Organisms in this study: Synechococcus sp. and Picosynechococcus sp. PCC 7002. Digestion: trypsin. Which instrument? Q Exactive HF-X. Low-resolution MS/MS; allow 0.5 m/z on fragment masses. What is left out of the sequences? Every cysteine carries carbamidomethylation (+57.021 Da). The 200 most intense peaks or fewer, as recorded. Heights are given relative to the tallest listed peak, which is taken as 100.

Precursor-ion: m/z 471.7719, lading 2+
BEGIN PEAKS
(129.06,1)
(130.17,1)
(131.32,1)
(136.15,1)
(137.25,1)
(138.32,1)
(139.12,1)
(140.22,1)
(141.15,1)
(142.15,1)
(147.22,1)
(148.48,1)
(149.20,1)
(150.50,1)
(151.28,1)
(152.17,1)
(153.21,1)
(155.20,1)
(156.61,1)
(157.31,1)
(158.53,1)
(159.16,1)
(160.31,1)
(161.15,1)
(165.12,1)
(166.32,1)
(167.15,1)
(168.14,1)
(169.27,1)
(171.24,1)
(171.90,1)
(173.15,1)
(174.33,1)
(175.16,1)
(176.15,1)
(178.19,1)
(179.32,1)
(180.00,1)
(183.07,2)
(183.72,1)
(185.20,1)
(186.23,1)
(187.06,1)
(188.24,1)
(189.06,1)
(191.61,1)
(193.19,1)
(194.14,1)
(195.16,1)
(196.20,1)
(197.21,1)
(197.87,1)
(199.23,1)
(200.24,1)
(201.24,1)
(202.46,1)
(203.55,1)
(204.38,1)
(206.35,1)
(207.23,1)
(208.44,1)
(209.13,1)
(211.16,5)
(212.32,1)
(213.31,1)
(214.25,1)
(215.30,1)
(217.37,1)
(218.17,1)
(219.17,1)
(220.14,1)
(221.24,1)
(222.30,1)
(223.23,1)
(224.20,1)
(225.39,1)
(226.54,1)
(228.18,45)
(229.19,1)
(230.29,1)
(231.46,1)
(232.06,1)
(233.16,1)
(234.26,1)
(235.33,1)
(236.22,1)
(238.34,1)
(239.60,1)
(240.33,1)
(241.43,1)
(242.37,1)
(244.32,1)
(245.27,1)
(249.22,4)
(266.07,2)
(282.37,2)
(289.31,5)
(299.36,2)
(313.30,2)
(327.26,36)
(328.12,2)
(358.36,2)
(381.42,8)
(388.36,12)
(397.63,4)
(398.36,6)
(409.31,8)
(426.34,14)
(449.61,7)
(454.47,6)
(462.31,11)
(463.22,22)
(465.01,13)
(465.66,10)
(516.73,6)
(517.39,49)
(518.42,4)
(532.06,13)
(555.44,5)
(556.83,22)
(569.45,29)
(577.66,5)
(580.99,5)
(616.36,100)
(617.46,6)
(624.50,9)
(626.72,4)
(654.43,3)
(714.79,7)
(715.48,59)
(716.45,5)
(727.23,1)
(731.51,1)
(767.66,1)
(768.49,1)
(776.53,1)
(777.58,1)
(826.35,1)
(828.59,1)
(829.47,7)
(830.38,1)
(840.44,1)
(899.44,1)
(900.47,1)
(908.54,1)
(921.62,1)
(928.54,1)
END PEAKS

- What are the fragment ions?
  289.31: y2 +NR, 388.36: y3 +V, 517.39: y4 +E, 616.36: y5 +V, 715.48: y6 +V, 829.47: y7 +N, 228.18: b2 +IN, 327.26: b3 +V, 426.34: b4 +V, 555.44: b5 +E, 654.43: b6 +V, 211.16: b2-NH3, 409.31: b4-NH3, 398.36: a4, 518.42: y4 13C, 617.46: y5 13C, 716.45: y6 13C, 830.38: y7 13C

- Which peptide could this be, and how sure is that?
  INVVEVNR (confidence 99%)

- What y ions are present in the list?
  y2, y3, y4, y5, y6 and y7.

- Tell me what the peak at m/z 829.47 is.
  That's y7 at m/z 829.47, in other words the last 7 residues (NVVEVNR), charge 1+.

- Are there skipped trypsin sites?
  The peptide contains none.